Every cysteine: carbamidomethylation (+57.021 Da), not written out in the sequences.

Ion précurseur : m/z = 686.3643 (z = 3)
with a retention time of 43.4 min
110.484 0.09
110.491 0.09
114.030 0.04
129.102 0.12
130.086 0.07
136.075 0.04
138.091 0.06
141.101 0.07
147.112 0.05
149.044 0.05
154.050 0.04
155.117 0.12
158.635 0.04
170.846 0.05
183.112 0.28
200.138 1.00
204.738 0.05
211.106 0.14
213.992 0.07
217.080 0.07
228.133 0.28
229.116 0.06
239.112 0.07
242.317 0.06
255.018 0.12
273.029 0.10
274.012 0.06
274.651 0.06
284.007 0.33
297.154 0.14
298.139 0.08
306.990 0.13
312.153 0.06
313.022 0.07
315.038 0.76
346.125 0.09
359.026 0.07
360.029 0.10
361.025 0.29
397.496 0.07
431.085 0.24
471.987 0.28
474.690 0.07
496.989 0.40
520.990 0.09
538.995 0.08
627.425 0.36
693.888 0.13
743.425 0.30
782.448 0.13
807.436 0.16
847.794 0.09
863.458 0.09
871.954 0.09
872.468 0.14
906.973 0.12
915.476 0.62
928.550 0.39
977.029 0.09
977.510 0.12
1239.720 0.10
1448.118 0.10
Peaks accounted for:
ion	m/z
y1+ +K	147.112
y5+	627.425
y8+ +SVD	928.550
y14++	807.436
y15++ +E	871.954
y16++ +S	915.476
b2+ +NL	228.133
y1-H2O+	129.102
y1-NH3+	130.086
y15-NH3++	863.458
y16-NH3++	906.973
b2-NH3+	211.106
b3-H2O+	297.154
b3-NH3+	298.139
a2+	200.138
Peptide: NLSEEVENTISVDRPVKK
Match confidence: 90%
Modified residues: none
Error: -4.4 ppm
Share of listed intensity explained: 38%
Cleavages seen: 6 of 17
Taxon: Homo sapiens
Residues whose order the peaks leave open: N1-L2, E5-I10, S11-D13, R14-K17

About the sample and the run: Sample from Homo sapiens. Protease: trypsin. Ions fragmented via HCD.